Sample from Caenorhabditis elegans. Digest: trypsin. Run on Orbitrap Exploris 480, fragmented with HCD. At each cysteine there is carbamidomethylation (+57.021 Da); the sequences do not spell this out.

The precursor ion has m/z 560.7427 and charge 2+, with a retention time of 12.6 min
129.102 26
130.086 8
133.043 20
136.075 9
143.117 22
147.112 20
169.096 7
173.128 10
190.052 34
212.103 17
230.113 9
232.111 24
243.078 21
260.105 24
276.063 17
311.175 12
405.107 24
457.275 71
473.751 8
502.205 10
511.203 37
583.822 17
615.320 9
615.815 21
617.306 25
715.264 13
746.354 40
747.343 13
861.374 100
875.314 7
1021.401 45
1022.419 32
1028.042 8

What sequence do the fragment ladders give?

The neutral mass is 1119.471 Da for the 2+ precursor at m/z 560.7427.

For the y series, read from the C-terminus and start from water plus a proton (19.018):
y1 147.112: +128.094 = K
y? 457.275: +310.163 = an unread stretch
y? 617.306: +160.031 = C(+57.02)
y? 746.354: +129.048 = E
y? 861.374: +115.020 = D
y? 1021.401: +160.027 = C(+57.02)
Interval from the last y ion to the full peptide (MH+): 99.08 = V

Partial sequence: VCDEC<gap 310.163>K.

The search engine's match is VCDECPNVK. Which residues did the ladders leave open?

Gap 310.163 -> PNV (310.164)
Calculated mass 1119.469 Da; observed 1119.471 Da.

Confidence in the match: 0.99
Assigned peaks: 129.102 -> y1-H2O | 130.086 -> y1-NH3 | 133.043 -> Imm-C(cam) | 147.112 -> y1 | 212.103 -> internal-PN | 232.111 -> a2 | 260.105 -> b2 | 276.063 -> internal-CD | 405.107 -> internal-CDE | 457.275 -> y4 | 502.205 -> y8-H2O++ | 511.203 -> y8++ | 617.306 -> y5 | 746.354 -> y6 | 861.374 -> y7 | 1021.401 -> y8